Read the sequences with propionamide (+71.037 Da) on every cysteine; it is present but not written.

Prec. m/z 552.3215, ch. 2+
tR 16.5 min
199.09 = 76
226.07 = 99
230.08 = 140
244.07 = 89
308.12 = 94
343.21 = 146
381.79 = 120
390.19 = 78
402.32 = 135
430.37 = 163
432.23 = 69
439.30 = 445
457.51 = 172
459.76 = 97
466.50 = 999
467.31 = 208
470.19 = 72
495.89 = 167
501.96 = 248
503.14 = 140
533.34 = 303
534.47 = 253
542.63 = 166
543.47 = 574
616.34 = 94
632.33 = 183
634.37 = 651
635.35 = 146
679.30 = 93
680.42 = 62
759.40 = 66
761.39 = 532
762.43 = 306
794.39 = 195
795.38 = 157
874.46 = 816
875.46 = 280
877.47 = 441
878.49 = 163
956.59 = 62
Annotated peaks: y4 432.23; y5 +T 533.34; y6 +T 634.37; y7 +K 762.43; y7²⁺ 381.79; y8 +D 877.47; y8²⁺ 439.30; y9²⁺ +I 495.89; b4 470.19; y2-H2O 244.07; y3-H2O 343.21; y6-H2O 616.34; y8-H2O²⁺ 430.37; a2 199.09; parent-H2O²⁺ 543.47; y6 13C 635.35; y8 13C 878.49
ID: LIDKTTAVSR (90%)
Molecular formula: C47H86N14O16; Calculated mass: 1102.6346 Da; Cleavages seen: 6 of 9; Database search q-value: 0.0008; Observed mass: 1102.628 Da

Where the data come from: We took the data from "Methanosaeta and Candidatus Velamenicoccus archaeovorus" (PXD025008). Conditions of this sample: run type: fraction series; organism: Methanosaeta and Candidatus Velamenicoccus archaeovorus (enrichment culture); material: cells; medium: methanogenic medium with limonene as carbon source; extract: 10 000 S pellet (10kS cells); fraction: gel slice 02. Proteins were subjected to digestion with trypsin. Instrument and fragmentation method: LTQ Orbitrap Velos, CID. MS2 resolution: low (0.5 m/z tolerance).